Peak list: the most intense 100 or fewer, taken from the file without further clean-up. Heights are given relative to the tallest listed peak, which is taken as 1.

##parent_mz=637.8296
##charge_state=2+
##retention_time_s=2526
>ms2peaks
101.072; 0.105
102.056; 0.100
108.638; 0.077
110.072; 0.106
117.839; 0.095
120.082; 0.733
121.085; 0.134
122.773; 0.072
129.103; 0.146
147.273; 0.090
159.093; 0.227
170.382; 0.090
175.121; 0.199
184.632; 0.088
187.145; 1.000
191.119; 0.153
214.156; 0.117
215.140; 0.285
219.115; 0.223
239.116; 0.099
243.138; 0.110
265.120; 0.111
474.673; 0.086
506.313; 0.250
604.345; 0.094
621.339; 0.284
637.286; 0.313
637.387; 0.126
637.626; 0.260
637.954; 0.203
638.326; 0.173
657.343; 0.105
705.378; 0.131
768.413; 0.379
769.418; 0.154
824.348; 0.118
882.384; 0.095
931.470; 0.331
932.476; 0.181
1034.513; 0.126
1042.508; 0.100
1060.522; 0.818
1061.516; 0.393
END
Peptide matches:
- TIEYFDAFLR - secure
Formula: C61H87N13O17
Calculated monoisotopic mass: 1273.6343 Da
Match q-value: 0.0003
Observed mass: 1273.645 Da
Peak identities: 187.145 (a2), 1060.522 (y8), 120.082 (imm. F), 1061.516 (y8 isotope), 768.413 (y6), 931.470 (y7), 215.140 (b2), 621.339 (y5), 506.313 (y4), 219.115 (int. AF), 175.121 (y1), 932.476 (y7 isotope), 769.418 (y6 isotope), 191.119 (int. AF-28), 121.085 (imm. F isotope), 243.138 (int. IE), 1042.508 (y8-18), 102.056 (imm. E)

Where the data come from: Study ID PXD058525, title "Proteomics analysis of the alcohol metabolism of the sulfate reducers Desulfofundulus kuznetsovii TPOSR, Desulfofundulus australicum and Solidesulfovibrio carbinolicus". Recorded for this sample: material: cells; genotype: wild type; treatment: electron donor: methanol; dose: 20 mM; medium: sulfate basal medium with cobalt and vitamin B12; time: mid-exponential phase. For digestion, trypsin was used. Fragmentation by HCD; spectra measured on Orbitrap Exploris 480.